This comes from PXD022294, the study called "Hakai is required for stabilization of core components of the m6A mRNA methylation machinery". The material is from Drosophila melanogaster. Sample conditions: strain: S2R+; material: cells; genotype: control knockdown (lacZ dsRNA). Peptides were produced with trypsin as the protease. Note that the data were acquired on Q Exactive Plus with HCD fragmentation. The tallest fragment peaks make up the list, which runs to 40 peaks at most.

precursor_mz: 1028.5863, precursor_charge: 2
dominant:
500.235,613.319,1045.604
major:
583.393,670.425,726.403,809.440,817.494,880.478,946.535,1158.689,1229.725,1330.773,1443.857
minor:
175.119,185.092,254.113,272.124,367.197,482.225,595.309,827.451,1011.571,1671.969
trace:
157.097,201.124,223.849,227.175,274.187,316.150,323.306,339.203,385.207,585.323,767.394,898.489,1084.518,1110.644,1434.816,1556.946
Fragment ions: {"175.119": "y1 +R", "274.187": "y2 +V", "583.393": "y5 +PLV", "670.425": "y6 +S", "817.494": "y7 +F", "946.535": "y8 +E", "1045.604": "y9 +V", "1158.689": "y10 +I", "1229.725": "y11 +A", "1330.773": "y12 +T", "1443.857": "y13 +L", "1556.946": "y14 +I", "1671.969": "y15 +D", "185.092": "b2 +(+26)-SA", "272.124": "b3 +S", "385.207": "b4 +I", "500.235": "b5 +D", "613.319": "b6 +I", "726.403": "b7 +L", "827.451": "b8 +T", "898.489": "b9 +A", "1011.571": "b10 +I", "1110.644": "b11 +V", "254.113": "b3-H2O", "367.197": "b4-H2O", "482.225": "b5-H2O", "595.309": "b6-H2O", "809.440": "b8-H2O", "880.478": "b9-H2O", "157.097": "a2", "585.323": "a6", "201.124": "int(SI)", "227.175": "int(IL)", "316.150": "int(SID)"}
First choice: (+26)-SASIDILTAIVEFSPLVVR
ID confidence: toss-up